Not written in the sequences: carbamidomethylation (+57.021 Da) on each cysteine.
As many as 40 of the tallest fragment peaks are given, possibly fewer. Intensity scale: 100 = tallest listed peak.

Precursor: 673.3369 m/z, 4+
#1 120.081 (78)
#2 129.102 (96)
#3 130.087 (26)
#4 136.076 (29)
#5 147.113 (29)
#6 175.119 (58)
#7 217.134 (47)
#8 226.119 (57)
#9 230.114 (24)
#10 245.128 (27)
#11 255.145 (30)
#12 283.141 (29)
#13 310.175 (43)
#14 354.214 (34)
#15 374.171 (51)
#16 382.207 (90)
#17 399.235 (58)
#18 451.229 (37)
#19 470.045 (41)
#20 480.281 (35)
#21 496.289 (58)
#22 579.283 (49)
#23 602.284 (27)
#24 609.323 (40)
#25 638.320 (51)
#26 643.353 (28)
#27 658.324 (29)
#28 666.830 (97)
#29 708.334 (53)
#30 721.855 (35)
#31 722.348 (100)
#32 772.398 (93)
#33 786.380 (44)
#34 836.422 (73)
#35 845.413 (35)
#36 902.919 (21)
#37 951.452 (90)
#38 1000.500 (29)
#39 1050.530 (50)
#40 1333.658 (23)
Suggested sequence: KVGNPFELDTQQGPQVDKEQFER via the M+1 peak, 90%
Monoisotopic mass: 2688.3144 Da; Source protein: Aldehyde dehydrogenase X, mitochondrial (ALDH1B1, P30837)
Peak labels:
  175.119 y1
  451.229 y3
  226.119 y3 2+
  579.283 y4
  708.334 y5
  836.422 y6
  951.452 y7
  1050.530 y8
  638.320 y10 2+
  666.830 y11 2+
  845.413 y14 2+
  902.919 y15 2+
  602.284 y15 3+
  399.235 b4
  496.289 b5
  643.353 b6
  772.398 b7
  1000.500 b9
  658.324 y11-NH3 2+
  721.855 y12-H2O 2+
  722.348 y12-NH3 2+
  786.380 y13-NH3 2+
  382.207 b4-NH3
  217.134 int PF-CO
  230.114 int TQ
  245.128 int PF
  283.141 int QGP
  374.171 int PFE
  120.081 imm F

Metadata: The sample analysed here came from Homo sapiens. Protein digestion was performed with trypsin. Fragmented using HCD.